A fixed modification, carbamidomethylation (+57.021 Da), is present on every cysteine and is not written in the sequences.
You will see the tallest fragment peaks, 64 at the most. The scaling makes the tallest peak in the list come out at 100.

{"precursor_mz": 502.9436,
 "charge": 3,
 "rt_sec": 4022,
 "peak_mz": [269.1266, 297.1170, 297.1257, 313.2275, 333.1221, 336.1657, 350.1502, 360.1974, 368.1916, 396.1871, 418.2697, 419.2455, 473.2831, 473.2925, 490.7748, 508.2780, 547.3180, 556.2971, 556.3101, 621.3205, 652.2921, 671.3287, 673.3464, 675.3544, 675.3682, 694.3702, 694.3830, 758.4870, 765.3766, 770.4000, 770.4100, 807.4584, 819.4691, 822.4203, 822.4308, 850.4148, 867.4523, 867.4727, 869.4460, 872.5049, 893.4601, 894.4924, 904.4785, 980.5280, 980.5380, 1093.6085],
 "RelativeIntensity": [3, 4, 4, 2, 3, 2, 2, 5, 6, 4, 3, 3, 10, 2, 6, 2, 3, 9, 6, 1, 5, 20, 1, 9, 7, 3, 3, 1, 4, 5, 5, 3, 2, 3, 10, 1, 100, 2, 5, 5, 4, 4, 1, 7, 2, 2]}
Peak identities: y3 (419.2455); y4 (556.2971); y5 (671.3287); y5++ (336.1657); y6 (770.4000); y7 (867.4523); y8 (980.5380); y8++ (490.7748); y9 (1093.6085); y9++ (547.3180); y7-NH3 (850.4148); b4-H2O (297.1170); b5-H2O (396.1871)
Call: EGGAVIIPVDHIMR
Estimated confidence: high
Also possible: none close
Modified residues: none
Precursor mass error: +4.3 ppm
Share of listed intensity explained: 55%
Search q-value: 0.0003

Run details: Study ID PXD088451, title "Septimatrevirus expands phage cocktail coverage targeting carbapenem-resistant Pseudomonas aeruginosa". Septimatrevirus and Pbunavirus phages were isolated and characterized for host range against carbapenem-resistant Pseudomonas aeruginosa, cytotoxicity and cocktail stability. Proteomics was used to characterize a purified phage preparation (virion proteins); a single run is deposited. The proteins had been digested by trypsin. MS instrument: timsTOF HT.